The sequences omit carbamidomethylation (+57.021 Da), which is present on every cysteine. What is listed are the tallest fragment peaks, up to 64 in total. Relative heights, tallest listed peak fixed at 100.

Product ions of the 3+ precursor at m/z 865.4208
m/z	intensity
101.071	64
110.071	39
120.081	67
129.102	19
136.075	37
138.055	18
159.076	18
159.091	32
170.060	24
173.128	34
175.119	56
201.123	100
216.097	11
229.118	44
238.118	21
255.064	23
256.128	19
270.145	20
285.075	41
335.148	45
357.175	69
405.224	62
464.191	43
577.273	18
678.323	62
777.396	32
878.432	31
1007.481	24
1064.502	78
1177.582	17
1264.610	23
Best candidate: DIQMTQSPASLSASLGETVTIECR
Probability correct: 90%
PTMs: only the fixed ones
Theoretical neutral mass: 2593.2364 Da
Precursor mass error: +1.6 ppm
Neutral mass: 2593.241 Da
Ions assigned: 101.071 is Imm-Q, 159.076 is AS internal, 175.119 is y1, 201.123 is a2, 216.097 is QS internal, 229.118 is b2, 238.118 is SPA-18 internal, 256.128 is SPA internal, 335.148 is y2, 357.175 is b3, 464.191 is y3, 577.273 is y4, 678.323 is y5, 777.396 is y6, 878.432 is y7, 1007.481 is y8, 1064.502 is y9, 1177.582 is y10, 1264.610 is y11

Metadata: The sample under study is from Rattus norvegicus. Conditions of this sample: method: nanoLC-MS/MS, data-dependent acquisition, label-free. Peptides were produced with trypsin as the protease.